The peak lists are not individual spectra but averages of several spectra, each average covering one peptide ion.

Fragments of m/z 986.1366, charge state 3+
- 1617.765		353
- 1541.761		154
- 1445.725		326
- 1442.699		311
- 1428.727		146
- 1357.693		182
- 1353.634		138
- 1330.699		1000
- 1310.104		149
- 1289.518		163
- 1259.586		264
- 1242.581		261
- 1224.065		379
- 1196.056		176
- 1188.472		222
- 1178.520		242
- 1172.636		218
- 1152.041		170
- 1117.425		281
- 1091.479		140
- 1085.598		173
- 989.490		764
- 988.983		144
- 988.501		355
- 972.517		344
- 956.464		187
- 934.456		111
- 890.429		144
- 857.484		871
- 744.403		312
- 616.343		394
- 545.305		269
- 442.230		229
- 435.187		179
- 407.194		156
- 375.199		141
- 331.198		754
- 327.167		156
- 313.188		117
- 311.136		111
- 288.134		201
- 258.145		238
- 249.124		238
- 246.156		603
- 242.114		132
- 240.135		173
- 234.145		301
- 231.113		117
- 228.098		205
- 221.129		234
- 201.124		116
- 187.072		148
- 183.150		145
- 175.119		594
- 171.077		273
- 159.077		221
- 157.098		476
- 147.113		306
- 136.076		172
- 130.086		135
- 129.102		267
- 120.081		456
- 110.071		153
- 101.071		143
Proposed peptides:
1. VGTSTAGSGM(ox)TFSPSQNGTSLDLQAGLEAR | fairly confident, 90%
Formula: C121H198N36O48S
Bond coverage: 13 of 29
Protein match: Antigen 43 (flu, P39180)
Location: 975-1004
Assigned peaks:
- y1, 175.119
- y2, 246.156
- y3, 375.199
- y5, 545.305
- y6, 616.343
- y7, 744.403
- y8, 857.484
- y9, 972.517
- y10, 1085.598
- y11, 1172.636
- y13, 1330.699
- b2, 157.098
- b3, 258.145
- b3-H2O, 240.135
- b4-H2O, 327.167
- a2, 129.102
- LQA internal, 313.188
- Imm-Q, 101.071
- Imm-F, 120.081

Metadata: Sample origin: Escherichia coli. Precursor fragmentation: HCD.